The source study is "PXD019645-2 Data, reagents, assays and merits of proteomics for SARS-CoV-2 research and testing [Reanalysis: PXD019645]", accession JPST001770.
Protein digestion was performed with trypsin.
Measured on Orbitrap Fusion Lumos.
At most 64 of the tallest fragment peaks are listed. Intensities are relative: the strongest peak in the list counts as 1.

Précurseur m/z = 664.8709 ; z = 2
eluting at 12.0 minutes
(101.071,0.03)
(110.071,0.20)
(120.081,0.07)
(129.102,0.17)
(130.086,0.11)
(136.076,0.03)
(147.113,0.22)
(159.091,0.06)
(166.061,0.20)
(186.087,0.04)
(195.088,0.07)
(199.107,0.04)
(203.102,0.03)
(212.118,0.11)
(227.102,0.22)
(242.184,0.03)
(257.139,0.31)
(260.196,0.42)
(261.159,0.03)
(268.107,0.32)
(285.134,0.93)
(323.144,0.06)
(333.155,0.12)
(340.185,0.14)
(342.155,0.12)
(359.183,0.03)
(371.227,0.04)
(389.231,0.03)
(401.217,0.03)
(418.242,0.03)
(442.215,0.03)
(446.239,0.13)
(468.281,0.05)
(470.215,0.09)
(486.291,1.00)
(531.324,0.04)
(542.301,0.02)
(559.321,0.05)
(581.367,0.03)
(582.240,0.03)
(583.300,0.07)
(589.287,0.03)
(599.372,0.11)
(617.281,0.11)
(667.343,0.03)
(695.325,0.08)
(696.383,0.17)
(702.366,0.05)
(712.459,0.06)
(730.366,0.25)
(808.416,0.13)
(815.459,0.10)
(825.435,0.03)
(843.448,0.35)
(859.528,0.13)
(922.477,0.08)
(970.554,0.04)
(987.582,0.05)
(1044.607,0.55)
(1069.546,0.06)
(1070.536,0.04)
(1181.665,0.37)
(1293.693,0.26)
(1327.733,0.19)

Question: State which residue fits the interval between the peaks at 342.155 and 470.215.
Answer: The observed gap, 128.060, agrees with the residue mass of glutamine (Q), 128.059.

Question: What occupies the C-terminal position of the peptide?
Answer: Lysine (K)

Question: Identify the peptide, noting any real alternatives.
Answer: FHGQFLLPELK, 0.99

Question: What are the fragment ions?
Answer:
mz,ion
147.113,y1
260.196,y2
486.291,y4
599.372,y5
712.459,y6
859.528,y7
987.582,y8
1044.607,y9
1181.665,y10
285.134,b2
342.155,b3
470.215,b4
617.281,b5
730.366,b6
843.448,b7
1069.546,b9
129.102,y1-H2O
130.086,y1-NH3
242.184,y2-H2O
371.227,y3-H2O
468.281,y4-H2O
581.367,y5-H2O
970.554,y8-NH3
825.435,b7-H2O
583.300,b10-NH3^2+
257.139,a2
589.287,a5
702.366,a6
815.459,a7
186.087,internal GQ
195.088,internal HG
199.107,internal PE-CO
227.102,internal PE
261.159,internal FL
323.144,internal HGQ
333.155,internal GQF
340.185,internal LPE
446.239,internal GQFL
101.071,Q immonium
110.071,H immonium
120.081,F immonium

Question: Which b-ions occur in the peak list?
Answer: b2, b3, b4, b5, b6, b7 and b9.